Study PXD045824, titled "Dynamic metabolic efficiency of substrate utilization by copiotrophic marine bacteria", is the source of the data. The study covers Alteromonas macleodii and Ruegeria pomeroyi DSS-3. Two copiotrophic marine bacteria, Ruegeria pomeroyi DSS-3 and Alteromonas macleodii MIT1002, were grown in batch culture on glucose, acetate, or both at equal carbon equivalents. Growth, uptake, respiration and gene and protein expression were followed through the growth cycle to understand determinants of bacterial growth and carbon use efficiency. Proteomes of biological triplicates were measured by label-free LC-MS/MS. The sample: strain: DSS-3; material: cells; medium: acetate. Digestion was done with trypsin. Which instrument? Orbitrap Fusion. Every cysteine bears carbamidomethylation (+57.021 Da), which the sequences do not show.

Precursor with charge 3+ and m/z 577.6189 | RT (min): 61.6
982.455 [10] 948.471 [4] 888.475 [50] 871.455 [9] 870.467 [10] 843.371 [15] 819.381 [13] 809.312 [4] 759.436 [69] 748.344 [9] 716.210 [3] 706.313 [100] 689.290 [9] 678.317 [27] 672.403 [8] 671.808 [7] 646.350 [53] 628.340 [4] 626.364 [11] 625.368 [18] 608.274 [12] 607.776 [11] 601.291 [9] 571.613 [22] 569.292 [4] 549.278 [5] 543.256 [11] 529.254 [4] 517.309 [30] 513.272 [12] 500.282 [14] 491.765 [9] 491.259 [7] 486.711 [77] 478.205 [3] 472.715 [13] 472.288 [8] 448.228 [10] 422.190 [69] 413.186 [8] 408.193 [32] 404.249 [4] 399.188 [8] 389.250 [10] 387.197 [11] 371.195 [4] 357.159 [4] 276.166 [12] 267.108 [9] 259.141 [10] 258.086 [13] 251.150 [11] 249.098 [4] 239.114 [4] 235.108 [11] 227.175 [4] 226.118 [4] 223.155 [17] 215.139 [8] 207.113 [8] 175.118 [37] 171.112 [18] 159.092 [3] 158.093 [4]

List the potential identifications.
RQYEEHELEQITR (prob. 0.99)

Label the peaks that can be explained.
y1 = 175.118, y2 = 276.166, y3 = 389.250, y4 = 517.309, y5 = 646.350, y6 = 759.436, y7 = 888.475, y8(2+) = 513.272, b3 = 448.228, b5 = 706.313, b6 = 843.371, b6(2+) = 422.190, b7(2+) = 486.711, b8(2+) = 543.256, b9(2+) = 607.776, b10(2+) = 671.808, y1-NH3 = 158.093, y2-NH3 = 259.141, y4-NH3 = 500.282, y5-H2O = 628.340, y7-H2O = 870.467, y7-NH3 = 871.455, b5-NH3 = 689.290, b6-H2O(2+) = 413.186, a5 = 678.317, prec-H2O(3+) = 571.613, internal-IT = 215.139, internal-EH-CO = 239.114, internal-EH-H2O = 249.098, internal-EH = 267.108, internal-LEQ = 371.195, b9(2+)+i = 608.274

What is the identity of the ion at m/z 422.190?
The annotation at m/z 422.190 is b6(2+), which stands for the first 6 residues (RQYEEH), charge 2+.

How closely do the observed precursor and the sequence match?
Calc. m/z 577.6201, error -2.0 ppm.

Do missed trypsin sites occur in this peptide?
Total missed: 1 (after R1).

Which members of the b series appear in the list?
b3, b5, b6, b7, b8, b9 and b10.